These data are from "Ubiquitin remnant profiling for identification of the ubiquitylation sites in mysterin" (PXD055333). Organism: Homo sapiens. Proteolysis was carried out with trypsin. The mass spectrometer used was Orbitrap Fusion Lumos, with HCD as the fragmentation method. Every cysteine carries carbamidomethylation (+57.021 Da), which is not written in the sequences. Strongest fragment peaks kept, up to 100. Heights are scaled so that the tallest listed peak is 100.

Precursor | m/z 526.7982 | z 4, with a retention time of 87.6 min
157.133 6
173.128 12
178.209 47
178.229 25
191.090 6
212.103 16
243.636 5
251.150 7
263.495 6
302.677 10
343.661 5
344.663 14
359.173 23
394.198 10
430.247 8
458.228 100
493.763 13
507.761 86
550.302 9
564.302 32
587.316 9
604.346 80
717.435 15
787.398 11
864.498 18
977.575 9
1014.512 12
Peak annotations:
604.346 y5
302.677 y5^2
717.435 y6 +L
864.498 y7 +F
977.575 y8 +L
251.150 b2 +HL
344.663 b6^2
787.398 b7 +V
394.198 b7^2
458.228 b8^2 +Q
1014.512 b9 +V
507.761 b9^2
564.302 b10^2 +I
587.316 y5-NH3
212.103 int(PN)
359.173 int(PNF)
Candidates, best first:
#1 HLANHDVQVILFLPNFVK | almost certain, 99%
Theoretical neutral mass: 2103.1629 Da; Precursor mass error: +0.4 ppm; Intensity explained: 76%; Bond coverage: 9 of 17; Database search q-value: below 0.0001; Species: Homo sapiens; Observed mass: 2103.164 Da